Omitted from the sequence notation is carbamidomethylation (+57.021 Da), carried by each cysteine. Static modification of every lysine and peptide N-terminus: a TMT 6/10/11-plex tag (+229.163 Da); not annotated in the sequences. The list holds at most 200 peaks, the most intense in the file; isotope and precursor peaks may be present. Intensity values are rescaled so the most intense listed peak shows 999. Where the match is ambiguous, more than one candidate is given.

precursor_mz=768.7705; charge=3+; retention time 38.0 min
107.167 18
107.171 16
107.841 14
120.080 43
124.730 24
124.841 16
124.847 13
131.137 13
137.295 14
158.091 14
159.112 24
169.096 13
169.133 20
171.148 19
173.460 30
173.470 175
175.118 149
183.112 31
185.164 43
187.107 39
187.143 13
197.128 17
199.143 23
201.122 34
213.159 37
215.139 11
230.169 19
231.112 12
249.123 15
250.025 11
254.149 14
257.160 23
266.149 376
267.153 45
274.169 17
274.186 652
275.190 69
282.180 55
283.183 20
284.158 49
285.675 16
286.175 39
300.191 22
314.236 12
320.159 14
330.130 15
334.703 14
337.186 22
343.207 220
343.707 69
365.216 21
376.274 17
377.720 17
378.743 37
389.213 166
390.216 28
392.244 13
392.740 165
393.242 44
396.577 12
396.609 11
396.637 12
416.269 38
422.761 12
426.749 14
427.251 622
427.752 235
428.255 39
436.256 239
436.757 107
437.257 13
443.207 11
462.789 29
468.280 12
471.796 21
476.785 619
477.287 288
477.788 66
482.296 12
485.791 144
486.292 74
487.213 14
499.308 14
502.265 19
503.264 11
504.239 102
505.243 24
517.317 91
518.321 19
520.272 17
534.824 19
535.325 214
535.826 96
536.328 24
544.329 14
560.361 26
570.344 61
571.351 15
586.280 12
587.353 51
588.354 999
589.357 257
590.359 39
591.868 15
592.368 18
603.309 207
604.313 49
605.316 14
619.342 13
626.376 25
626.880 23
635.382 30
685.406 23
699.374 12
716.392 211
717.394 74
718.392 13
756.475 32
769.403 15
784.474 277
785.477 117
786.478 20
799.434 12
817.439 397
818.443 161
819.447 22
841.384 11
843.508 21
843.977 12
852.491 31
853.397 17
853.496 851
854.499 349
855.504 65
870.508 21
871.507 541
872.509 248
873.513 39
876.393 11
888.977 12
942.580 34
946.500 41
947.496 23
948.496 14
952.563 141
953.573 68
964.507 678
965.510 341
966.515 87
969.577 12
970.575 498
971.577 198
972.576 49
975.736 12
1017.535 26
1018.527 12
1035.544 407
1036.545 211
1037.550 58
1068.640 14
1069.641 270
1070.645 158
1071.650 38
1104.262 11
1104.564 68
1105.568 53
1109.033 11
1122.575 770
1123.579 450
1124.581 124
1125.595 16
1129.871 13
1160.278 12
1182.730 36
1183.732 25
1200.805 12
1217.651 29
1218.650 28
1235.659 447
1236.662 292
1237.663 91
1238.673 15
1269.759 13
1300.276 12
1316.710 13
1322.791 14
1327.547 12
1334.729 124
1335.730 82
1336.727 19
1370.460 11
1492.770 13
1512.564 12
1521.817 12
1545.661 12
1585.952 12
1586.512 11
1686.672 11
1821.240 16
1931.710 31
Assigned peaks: 175.12 (y1 +R) | 274.19 (y2 +V) | 389.21 (y3 +D) | 504.24 (y4 +D) | 603.31 (y5 +V) | 716.39 (y6 +L) | 817.44 (y7 +T) | 964.51 (y8 +F) | 1035.54 (y9 +A) | 1122.58 (y10 +S) | 1235.66 (y11 +I) | 1334.73 (y12 +V) | 416.27 (b2 +SV) | 517.32 (b3 +T) | 588.35 (b4 +A) | 685.41 (b5 +P) | 784.47 (b6 +V) | 871.51 (b7 +S) | 970.58 (b8 +V) | 1069.64 (b9 +V) | 1182.73 (b10 +I) | 1269.76 (b11 +S) | 158.09 (y1-NH3) | 257.16 (y2-NH3) | 487.21 (y4-NH3) | 586.28 (y5-NH3) | 799.43 (y7-H2O) | 946.50 (y8-H2O) | 1017.54 (y9-H2O) | 1104.56 (y10-H2O) | 1217.65 (y11-H2O) | 1316.71 (y12-H2O) | 499.31 (b3-H2O) | 570.34 (b4-H2O) | 853.50 (b7-H2O) | 952.56 (b8-H2O) | 1322.79 (b12-H2O) | 560.36 (a4) | 756.48 (a6) | 843.51 (a7) | 942.58 (a8) | 159.11 (VS-CO internal) | 169.10 (AP internal) | 169.13 (PV-CO internal) | 171.15 (VV-CO internal) | 183.11 (VT-H2O internal) | 185.16 (VI-CO internal) | 187.11 (VS internal) | 187.14 (TL-CO internal) | 197.13 (PV internal) | 199.14 (VV internal) | 201.12 (VT internal) | 213.16 (VI internal) | 215.14 (TL internal) | 231.11 (FT-H2O internal) | 249.12 (FT internal) | 266.15 (PVS-H2O internal) | 282.18 (VIS-H2O internal) | 284.16 (PVS internal) | 286.18 (VSV internal) | 300.19 (VIS internal) | 320.16 (AFT internal) | 330.13 (VDD internal) | 482.30 (PVSVV internal) | 120.08 (imm F) | 230.17 (tag ion) | 131.14 (tag reporter) | 267.15 (PVS-H2O internal M+1) | 275.19 (y2 M+1) | 283.18 (VIS-H2O internal M+1) | 390.22 (y3 M+1) | 505.24 (y4 M+1) | 518.32 (b3 M+1) | 571.35 (b4-H2O M+1) | 589.36 (b4 M+1) | 590.36 (b4 M+2) | 604.31 (y5 M+1) | 605.32 (y5 M+2) | 717.39 (y6 M+1) | 718.39 (y6 M+2) | 785.48 (b6 M+1) | 786.48 (b6 M+2) | 818.44 (y7 M+1) | 819.45 (y7 M+2) | 854.50 (b7-H2O M+1) | 855.50 (b7-H2O M+2) | 872.51 (b7 M+1) | 873.51 (b7 M+2) | 947.50 (y8-H2O M+1) | 948.50 (y8-H2O M+2) | 953.57 (b8-H2O M+1) | 965.51 (y8 M+1) | 966.52 (y8 M+2) | 971.58 (b8 M+1) | 972.58 (b8 M+2) | 1036.55 (y9 M+1) | 1037.55 (y9 M+2) | 1070.65 (b9 M+1) | 1071.65 (b9 M+2) | 1105.57 (y10-H2O M+1) | 1123.58 (y10 M+1) | 1124.58 (y10 M+2) | 1183.73 (b10 M+1) | 1218.65 (y11-H2O M+1) | 1236.66 (y11 M+1) | 1237.66 (y11 M+2) | 1238.67 (y11 M+3) | 1335.73 (y12 M+1) | 1336.73 (y12 M+2)
Proposed sequence: SVTAPVSVVISAFTLVDDVR
Assignment confidence: near certain
Elemental formula: C101[13C]4H175N24[15N]O32
Monoisotopic mass: 2303.2940 Da
Mass error: -1.9 ppm
Cleavages seen: 18 of 19
From protein: Phosphoribosylformylglycinamidine synthase (CTHT_0031290, G0S4K1)
Precursor neutral mass: 2303.290 Da
Residues whose order the peaks leave open: S1-V2

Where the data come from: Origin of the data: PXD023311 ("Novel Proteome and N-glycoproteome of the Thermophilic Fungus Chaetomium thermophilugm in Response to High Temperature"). This sample is of Thermochaetoides thermophila origin. The sample: strain: CGMCC 3.17990; material: mycelium; medium: CCM medium; time: 3 days growth; temperature: 30, 50 and 55 °C mixed in one TMT set; fraction: 3. Enzymatic digestion was performed using trypsin. The instrument in this experiment was Q Exactive Plus; ions were fragmented by HCD.